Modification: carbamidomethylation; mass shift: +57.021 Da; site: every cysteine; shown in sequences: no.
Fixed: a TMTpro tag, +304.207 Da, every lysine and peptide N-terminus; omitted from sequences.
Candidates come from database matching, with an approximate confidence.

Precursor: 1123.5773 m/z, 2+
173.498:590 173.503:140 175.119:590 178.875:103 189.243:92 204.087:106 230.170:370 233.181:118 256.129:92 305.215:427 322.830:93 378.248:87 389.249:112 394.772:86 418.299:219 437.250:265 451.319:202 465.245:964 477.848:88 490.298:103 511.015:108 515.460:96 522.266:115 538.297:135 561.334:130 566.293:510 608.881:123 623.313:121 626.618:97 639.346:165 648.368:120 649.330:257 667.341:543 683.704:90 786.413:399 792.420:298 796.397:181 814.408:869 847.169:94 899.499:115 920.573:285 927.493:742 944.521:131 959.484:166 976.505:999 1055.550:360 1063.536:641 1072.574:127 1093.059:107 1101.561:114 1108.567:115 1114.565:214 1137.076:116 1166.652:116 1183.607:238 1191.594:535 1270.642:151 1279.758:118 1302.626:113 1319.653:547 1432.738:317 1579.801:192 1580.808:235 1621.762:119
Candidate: CTTFLQQSPSGSSATTLR
Reliability: 99%
Mods: only the fixed ones
Mass error: +3.0 ppm
Share of listed intensity explained: 72%
Bond coverage: 14 of 17
Protein match: Microtubule-actin cross-linking factor 1 (Macf1, D3ZHV2)
Protein positions: 1115-1132
Organism: Rattus norvegicus
Measured neutral mass: 2245.140 Da
Peak annotations:
175.119  y1
305.215  whole tag
389.249  y3
437.250  a1
465.245  b1
490.298  y4
538.297  a2
561.334  y5
566.293  b2
639.346  a3
648.368  y6
649.330  b3-H2O
667.341  b3
786.413  a4
792.420  y8
796.397  b4-H2O
814.408  b4
899.499  a5
927.493  b5
959.484  y10-NH3
976.505  y10
1055.550  b6
1063.536  y11
1114.565  p-H2O 2+
1183.607  b7
1191.594  y12
1270.642  b8
1302.626  y13-NH3
1319.653  y13
1432.738  y14
1579.801  y15
1580.808  y15 isotope

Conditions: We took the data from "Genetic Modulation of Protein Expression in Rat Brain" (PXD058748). The material is from Rattus norvegicus. Recorded for this sample: material: whole brain. Enzyme: trypsin. Instrument: Orbitrap Fusion, HCD.